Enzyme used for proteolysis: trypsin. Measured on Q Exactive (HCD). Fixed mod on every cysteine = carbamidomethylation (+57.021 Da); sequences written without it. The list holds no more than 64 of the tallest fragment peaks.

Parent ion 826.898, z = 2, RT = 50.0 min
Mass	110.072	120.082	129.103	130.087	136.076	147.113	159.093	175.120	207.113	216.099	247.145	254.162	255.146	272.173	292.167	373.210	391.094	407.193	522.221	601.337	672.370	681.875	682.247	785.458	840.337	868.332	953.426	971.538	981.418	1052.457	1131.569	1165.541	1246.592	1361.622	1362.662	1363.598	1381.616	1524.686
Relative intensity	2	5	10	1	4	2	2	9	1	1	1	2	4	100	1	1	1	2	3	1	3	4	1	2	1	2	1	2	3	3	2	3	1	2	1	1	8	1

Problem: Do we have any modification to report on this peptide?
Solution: Yes, the peptide bears deamidation on N4.

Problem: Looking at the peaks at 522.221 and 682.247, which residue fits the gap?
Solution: The peaks are 160.026 apart, matching cysteine (C) with carbamidomethylation with residue mass 160.031.

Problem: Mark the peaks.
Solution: 175.120: y1 +R, 272.173: y2 +P, 601.337: y5 +LTD, 672.370: y6 +A, 785.458: y7 +L, 971.538: y8 +W, 1131.569: y9 +C, 1246.592: y10 +N(+0.98), 1361.622: y11 +D, 1524.686: y12 +Y, 292.167: b2 +KY, 407.193: b3 +D, 522.221: b4 +N(+0.98), 682.247: b5 +C, 868.332: b6 +W, 981.418: b7 +L, 1052.457: b8 +A, 1165.541: b9 +L, 1381.616: b11 +TD, 254.162: y2-H2O, 255.146: y2-NH3, 1363.598: b11-H2O, 840.337: a6, 953.426: a7, 391.094: int(DN(+0.98)C), 136.076: Y immonium, 159.093: W immonium

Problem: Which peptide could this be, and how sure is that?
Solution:
1) KYDN(+0.98)CWLALTDPR [0.99]

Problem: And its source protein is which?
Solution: Phosphoenolpyruvate carboxykinase, cytosolic [GTP] (PCK1, P35558), residues 71 to 83.

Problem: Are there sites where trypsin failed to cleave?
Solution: n = 1; after K1.